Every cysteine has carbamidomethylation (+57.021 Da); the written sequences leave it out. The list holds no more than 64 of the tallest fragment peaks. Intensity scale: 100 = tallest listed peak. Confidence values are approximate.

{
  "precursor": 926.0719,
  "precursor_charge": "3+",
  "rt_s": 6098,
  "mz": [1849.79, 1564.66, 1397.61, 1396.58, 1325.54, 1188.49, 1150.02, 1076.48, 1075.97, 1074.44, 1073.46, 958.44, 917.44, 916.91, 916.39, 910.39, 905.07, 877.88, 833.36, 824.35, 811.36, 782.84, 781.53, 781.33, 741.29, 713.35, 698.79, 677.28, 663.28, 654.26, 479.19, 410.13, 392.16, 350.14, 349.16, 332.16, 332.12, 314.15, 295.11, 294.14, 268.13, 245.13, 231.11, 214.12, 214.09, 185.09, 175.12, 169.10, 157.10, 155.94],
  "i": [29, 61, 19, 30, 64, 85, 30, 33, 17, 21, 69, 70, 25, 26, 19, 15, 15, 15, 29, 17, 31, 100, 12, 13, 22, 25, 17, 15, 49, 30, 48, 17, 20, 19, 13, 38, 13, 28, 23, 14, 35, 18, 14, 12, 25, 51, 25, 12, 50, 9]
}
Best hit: SPFM[+15.9949]FDSVPSTPAAHDDFSNNSFSR
ID confidence: 0.99
Modified residues: oxidation on M4
Calculated mass: 2775.1871 Da
Share of listed intensity explained: 75%
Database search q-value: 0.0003
Observed mass: 2775.194 Da
Order not shown by the fragments: S1-P2, S7-V8, P9-S10, P12-A13, S19-S24
Peak annotations: a2 (157.10) | int PA (169.10) | y1 (175.12) | b2 (185.09) | y2-17 (245.13) | int FM[+15.9949] (295.11) | b3-18 (314.15) | b3 (332.16) | int FDS (350.14) | int PFM[+15.9949] (392.16) | int M[+15.9949]FD (410.13) | b4 (479.19) | int PFM[+15.9949]FD (654.26) | y11^2 (663.28) | y12^2 (698.79) | b6 (741.29) | y14^2 (782.84) | y7 (811.36) | y15-18^2 (824.35) | y15^2 (833.36) | y17-18^2 (916.39) | y8 (958.44) | y9 (1073.46) | y20^2 (1075.97) | y20^2 M+1 (1076.48) | y10 (1188.49) | y11 (1325.54) | y12 (1396.58) | y14 (1564.66) | y17 (1849.79)

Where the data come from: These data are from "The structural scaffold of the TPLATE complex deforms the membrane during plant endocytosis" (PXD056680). Sample origin: Arabidopsis thaliana. Protease used: trypsin.